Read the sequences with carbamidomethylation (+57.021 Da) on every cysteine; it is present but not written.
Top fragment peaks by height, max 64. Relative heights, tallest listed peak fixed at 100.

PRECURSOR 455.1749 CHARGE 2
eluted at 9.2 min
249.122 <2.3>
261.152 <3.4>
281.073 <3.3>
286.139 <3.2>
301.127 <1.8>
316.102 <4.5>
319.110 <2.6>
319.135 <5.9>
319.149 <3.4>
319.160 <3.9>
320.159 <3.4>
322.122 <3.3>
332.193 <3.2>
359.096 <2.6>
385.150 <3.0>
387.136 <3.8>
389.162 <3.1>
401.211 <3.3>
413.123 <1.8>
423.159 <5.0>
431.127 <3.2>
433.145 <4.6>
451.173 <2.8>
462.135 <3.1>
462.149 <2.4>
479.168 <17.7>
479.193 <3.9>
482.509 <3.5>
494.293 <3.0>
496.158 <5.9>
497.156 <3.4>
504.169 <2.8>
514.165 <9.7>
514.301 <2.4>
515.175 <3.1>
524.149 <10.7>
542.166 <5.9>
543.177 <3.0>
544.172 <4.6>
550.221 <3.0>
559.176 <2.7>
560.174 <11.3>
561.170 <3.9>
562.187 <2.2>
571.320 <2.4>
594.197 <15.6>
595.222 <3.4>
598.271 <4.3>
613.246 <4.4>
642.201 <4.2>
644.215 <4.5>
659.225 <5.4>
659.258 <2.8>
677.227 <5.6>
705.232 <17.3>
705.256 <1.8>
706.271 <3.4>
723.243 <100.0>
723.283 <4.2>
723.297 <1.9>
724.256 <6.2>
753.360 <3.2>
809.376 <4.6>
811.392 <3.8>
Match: SVEDCHY
ID confidence: highly likely
Calculated monoisotopic mass: 908.3334 Da
Precursor mass error: +2.0 ppm
Share of listed intensity explained: 43%
Cleavages seen: 4 of 6
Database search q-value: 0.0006
Observed mass: 908.335 Da
Fragment ions:
| m/z | ion |
|---|---|
| 301.127 | y2-H2O |
| 319.135 | y2 |
| 413.123 | internal DCH |
| 479.168 | y3 |
| 542.166 | internal EDCH |
| 594.197 | y4 |
| 705.232 | y5-H2O |
| 723.243 | y5 |

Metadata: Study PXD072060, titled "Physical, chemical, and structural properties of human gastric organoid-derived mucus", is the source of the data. Species in the dataset: Homo sapiens and Sus scrofa domesticus. Mucus proteins digested with S-Trap; nanoLC on a μPAC column (water/80% acetonitrile, 0.1% formic acid, 95 min gradient) with a Vanquish Neo coupled to a timsTOF Pro in PASEF mode. For digestion, trypsin was used. The data come from Bruker Daltonics timsTOF series.